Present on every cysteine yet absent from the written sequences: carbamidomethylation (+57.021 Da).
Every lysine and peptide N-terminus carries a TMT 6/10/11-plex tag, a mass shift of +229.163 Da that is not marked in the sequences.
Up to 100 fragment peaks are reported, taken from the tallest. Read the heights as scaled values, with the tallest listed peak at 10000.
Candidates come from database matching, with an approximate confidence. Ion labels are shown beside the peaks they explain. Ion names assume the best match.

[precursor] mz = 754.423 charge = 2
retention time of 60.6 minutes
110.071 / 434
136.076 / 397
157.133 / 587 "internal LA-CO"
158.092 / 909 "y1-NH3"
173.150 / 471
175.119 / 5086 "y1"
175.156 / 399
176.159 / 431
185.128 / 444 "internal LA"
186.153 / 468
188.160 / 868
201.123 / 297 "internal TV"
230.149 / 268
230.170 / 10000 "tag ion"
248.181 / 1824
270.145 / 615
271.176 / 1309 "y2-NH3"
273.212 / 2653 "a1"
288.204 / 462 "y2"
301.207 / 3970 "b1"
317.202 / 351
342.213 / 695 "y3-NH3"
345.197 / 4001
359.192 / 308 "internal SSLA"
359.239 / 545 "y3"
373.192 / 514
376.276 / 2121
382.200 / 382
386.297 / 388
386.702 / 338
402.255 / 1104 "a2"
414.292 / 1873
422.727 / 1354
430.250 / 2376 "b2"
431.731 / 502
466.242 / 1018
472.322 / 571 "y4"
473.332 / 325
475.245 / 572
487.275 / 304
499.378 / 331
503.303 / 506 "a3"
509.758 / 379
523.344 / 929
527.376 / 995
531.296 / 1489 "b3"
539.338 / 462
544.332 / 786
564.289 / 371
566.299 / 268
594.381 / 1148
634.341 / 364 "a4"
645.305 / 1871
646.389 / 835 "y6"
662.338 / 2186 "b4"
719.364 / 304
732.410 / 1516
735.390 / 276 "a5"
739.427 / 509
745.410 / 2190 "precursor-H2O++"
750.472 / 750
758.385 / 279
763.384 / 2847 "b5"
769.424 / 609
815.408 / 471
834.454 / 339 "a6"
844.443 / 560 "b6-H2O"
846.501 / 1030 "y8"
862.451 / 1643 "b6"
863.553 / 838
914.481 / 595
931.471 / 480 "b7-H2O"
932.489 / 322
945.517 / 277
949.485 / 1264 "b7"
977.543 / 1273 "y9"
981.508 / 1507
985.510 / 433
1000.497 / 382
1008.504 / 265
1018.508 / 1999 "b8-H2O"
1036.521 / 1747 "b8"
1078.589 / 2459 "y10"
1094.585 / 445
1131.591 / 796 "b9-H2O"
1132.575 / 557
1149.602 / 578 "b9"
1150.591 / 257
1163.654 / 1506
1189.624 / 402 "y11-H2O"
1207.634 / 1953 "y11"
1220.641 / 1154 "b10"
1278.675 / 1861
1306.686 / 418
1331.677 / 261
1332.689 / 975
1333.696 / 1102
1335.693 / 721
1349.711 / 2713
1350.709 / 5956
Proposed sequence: AETMTVSSLAIR
Posterior probability: 0.99
Not ruled out: -
Mods: only the fixed ones | Formula: C61[13C]4H115N16[15N]O21S | Calculated mass: 1506.8279 Da | From protein: Band 4.1-like protein 1 (Epb41l1, Q9Z2H5) | Observed mass: 1506.831 Da | Order taken from the database: none

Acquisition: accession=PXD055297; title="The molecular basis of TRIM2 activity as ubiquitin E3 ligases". Species listed for the study: Homo sapiens and Mus musculus. Sample conditions: method: TMT isobaric labelling, high pH reversed-phase fractionation, nanoLC-MS/MS DDA; fraction: fraction 11. Proteolysis: trypsin. MS/MS fragmentation: HCD.